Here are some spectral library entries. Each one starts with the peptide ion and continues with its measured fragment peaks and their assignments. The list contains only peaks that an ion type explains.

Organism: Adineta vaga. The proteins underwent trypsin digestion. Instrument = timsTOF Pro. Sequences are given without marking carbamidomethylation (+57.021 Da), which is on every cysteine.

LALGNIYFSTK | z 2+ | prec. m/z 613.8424
335.190	15	y3
355.239	15	b4
356.194	14	int. ALGN
482.262	40	y4
513.274	14	y9-NH3++
521.784	12	y9++
645.328	80	y5
758.395	16	y6
872.447	32	y7
912.454	19	y8-NH3
929.468	100	y8
1042.555	84	y9
1113.595	22	y10
Confidence: 99%

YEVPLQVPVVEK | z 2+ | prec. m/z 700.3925
265.118	24	a2
293.115	72	b2
339.203	10	int. PLQ
424.259	8	int. QVPV
425.240	7	int. PVVE
438.274	11	int. VPLQ
496.296	7	y9-NH3++
504.810	47	y9++
554.346	38	y10++
571.348	67	y5
634.393	15	int. PLQVPV
670.415	33	y6
781.450	14	y7-NH3
798.478	39	y7
911.558	17	y8
1008.611	100	y9
1107.682	7	y10
Confidence: 99%

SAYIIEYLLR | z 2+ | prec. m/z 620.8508
249.160	5	int. YI-CO
271.180	3	y2-NH3
277.152	2	int. YI
293.113	3	int. EY
322.142	18	b3
356.219	2	int. IIE
384.259	2	y3-NH3
401.288	3	y3
403.739	2	y6++
406.201	4	int. IEY
435.224	9	b4
460.284	1	y7++
461.275	1	int. AYII
519.280	5	int. YIIE
520.310	2	a5
548.313	1	b5
564.353	15	y4
675.388	2	y5-H2O
693.393	53	y5
789.449	3	y6-NH3
806.477	100	y6
919.562	35	y7
1082.626	9	y8
Confidence: 99%

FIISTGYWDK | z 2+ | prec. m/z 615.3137
233.166	29	a2
261.159	11	b2
262.140	7	y2
448.218	21	y3
611.284	16	y4
668.306	42	y5
751.342	9	y6-H2O
769.349	24	y6
856.383	99	y7
951.445	5	y8-H2O
969.465	100	y8
1082.541	7	y9
Confidence: 99%

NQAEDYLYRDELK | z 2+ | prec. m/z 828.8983
243.107	61	b2
314.146	85	b3
389.241	41	y3
443.188	28	b4
504.266	40	y4
550.296	36	y8++
558.218	78	b5
660.360	31	y5
699.303	50	b11++
707.849	82	y11++
762.871	63	y12-H2O++
771.876	40	y12++
772.381	43	y12++ isotope
819.890	23	prec-H2O++
820.387	100	prec-NH3++
823.431	97	y6
936.510	98	y7
997.434	17	b8
1099.576	88	y8
1153.537	16	b9
1214.610	58	y9
1343.651	51	y10
1397.621	25	b11
1414.683	39	y11
Confidence: 99%